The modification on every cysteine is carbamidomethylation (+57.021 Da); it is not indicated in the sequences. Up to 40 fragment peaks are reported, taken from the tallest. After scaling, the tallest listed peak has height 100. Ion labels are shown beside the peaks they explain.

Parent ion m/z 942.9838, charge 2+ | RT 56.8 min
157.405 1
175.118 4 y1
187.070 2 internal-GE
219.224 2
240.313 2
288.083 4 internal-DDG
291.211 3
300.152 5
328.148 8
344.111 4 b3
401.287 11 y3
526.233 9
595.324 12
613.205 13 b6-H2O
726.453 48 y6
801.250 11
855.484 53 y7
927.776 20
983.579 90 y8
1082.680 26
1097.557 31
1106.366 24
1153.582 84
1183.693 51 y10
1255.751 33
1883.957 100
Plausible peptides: {"[Acetyl]-ADDGETATVKEPLDLIR": "90%"}
Modified residues: acetylation on the N-terminus
Elemental formula: C80H133N21O31
Monoisotopic mass: 1883.9476 Da
Precursor error: +2.9 ppm
Matched intensity: 43%
Protein match: Sm domain-containing protein (CHLRE_16g662300v5, A8J8R7)
Residues: 2-18
Species: Chlamydomonas reinhardtii
Neutral mass: 1883.953 Da
Stretches of unproven order: A1-D3, G4-A7, T8-V9, P12-D14

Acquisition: Organism of origin: Chlamydomonas reinhardtii. Cells disrupted with glass beads; membrane-enriched pellet solubilized in SDS/Laemmli, stacked in NuPAGE gel, in-gel trypsin digestion; nanoLC-MS/MS on a C18 column with 120-min gradient, Q Exactive HF, label-free. Sample details: material: cells, membrane-enriched pellet; treatment: control (UV-B blocked); time: 16 h; medium: High Salt Medium. The peptides come from proteins digested with trypsin. Measurements were performed with Q Exactive HF as the instrument.